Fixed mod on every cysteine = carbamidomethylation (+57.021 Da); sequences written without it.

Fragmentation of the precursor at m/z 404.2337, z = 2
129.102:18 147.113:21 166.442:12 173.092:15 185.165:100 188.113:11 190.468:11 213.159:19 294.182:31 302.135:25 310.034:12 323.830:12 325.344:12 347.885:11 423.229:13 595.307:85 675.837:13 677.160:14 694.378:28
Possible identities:
  LVTAEFK	0.95
Modified residues: none | Elemental formula: C38H62N8O11 | Calculated mass: 806.4538 Da | Precursor error: -1.2 ppm | Share of listed intensity explained: 77% | Backbone bonds with an ion: 5 of 6 | Protein match: Phosphatidylinositol transfer protein alpha isoform (LOC113494437, A0A7E5VJR5) | Residues: 196-202 | Protein's organism: Trichoplusia ni
Identified fragments:
129.102 18 y_1-H2O
147.113 21 y_1
166.442 12 n/a
173.092 15 TA internal
185.165 100 a_2
188.113 11 n/a
190.468 11 n/a
213.159 19 b_2
294.182 31 y_2
302.135 25 TAE internal
310.034 12 n/a
323.830 12 n/a
325.344 12 n/a
347.885 11 n/a
423.229 13 y_3
595.307 85 y_5
675.837 13 n/a
677.160 14 n/a
694.378 28 y_6

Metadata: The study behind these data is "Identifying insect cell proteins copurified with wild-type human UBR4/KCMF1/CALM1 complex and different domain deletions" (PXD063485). organism=Trichoplusia ni. Human UBR4/KCMF1/CALM1 E4 ubiquitin ligase complexes (wild type and deletions of the KCMF1 ZZ-DZB domain, the UBR4 BS2 domain or the UBR4 UBL domain) were purified from insect cells. LC-MS identified insect proteins that copurify with the complexes, looking for proteins lost on domain deletion. Digests with three proteases were used to map the native N-termini of the copurified proteins. Each run is a combined search result covering several complex variants. The digesting enzyme was trypsin. Data were collected with HCD fragmentation on Orbitrap Exploris 480.